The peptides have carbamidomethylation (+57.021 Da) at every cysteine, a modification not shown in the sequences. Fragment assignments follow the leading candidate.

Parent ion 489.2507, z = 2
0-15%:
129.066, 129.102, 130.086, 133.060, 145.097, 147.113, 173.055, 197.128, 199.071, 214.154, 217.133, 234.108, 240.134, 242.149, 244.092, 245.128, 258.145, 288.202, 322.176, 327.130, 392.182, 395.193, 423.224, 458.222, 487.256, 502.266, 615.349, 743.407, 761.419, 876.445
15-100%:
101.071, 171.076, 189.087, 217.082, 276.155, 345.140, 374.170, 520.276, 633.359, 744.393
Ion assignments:
ion	m/z
y1 +K	147.113
y2 +E	276.155
y3 +F	423.224
y4 +P	520.276
y5 +L	633.359
y6 +Q	761.419
y7 +D	876.445
b2 +TD	217.082
b3 +Q	345.140
b4 +L	458.222
y1-H2O	129.102
y1-NH3	130.086
y2-H2O	258.145
y4-H2O	502.266
y5-H2O	615.349
y6-H2O	743.407
y6-NH3	744.393
b2-H2O	199.071
b3-H2O	327.130
a2	189.087
int. QL-CO	214.154
int. PF-CO	217.133
int. QL	242.149
int. DQ	244.092
int. PF	245.128
int. PFE	374.170
int. LPFE	487.256
imm(Q)	101.071
Putative peptide: TDQLPFEK
ID confidence: firm
PTMs: none; Formula: C44H68N10O15; Bond coverage: 7 of 7; Measured neutral mass: 976.487 Da; Residues the ladder does not order: none

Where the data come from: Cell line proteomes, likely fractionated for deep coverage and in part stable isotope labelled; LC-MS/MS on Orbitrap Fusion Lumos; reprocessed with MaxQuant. Digestion: trypsin. Tandem mass spectra were obtained on Orbitrap Fusion Lumos.